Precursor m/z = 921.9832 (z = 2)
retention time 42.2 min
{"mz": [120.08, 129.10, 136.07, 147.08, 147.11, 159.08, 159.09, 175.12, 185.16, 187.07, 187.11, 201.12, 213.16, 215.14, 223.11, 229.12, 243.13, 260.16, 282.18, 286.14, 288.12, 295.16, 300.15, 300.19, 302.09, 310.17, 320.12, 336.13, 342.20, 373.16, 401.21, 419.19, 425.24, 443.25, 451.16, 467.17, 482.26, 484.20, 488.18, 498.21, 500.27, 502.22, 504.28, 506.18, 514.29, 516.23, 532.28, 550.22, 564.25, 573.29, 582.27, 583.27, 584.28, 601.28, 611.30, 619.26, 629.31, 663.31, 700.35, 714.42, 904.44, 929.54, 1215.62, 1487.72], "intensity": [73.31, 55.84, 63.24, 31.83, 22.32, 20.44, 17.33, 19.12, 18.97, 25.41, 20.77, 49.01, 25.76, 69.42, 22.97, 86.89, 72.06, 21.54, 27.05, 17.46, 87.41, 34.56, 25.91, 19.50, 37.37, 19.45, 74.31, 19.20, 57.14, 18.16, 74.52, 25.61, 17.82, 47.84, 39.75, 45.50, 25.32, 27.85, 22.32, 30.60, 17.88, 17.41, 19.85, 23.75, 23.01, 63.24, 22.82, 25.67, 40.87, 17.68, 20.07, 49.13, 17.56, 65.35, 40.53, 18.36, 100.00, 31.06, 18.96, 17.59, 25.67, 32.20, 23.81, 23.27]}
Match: ELISNASDAIDKLYYK
Confidence in the match: 99%
PTMs: none | Molecular formula: C83H131N19O28 | Calculated mass: 1841.9411 Da | Matched intensity: 26% | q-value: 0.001
Peak labels: y1 147.11 | y2 310.17 | y5 714.42 | y10 1215.62 | y13 1487.72 | b2 243.13 | b4 443.25 | b12^2 629.31 | y1-H2O 129.10 | b4-H2O 425.24 | b6-NH3 611.30 | a2 215.14 | internal DAI 300.15 | Y immonium 136.07

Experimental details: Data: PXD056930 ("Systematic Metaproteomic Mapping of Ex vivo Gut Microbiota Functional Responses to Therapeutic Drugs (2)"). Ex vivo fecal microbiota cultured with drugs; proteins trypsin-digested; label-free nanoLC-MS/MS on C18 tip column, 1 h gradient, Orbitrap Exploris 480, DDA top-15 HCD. Recorded for this sample: organism: human gut metagenome; material: feces (ex vivo cultured gut microbiota). The digesting enzyme was trypsin. The measurements used Orbitrap Exploris 480 as the mass spectrometer and HCD for fragmentation.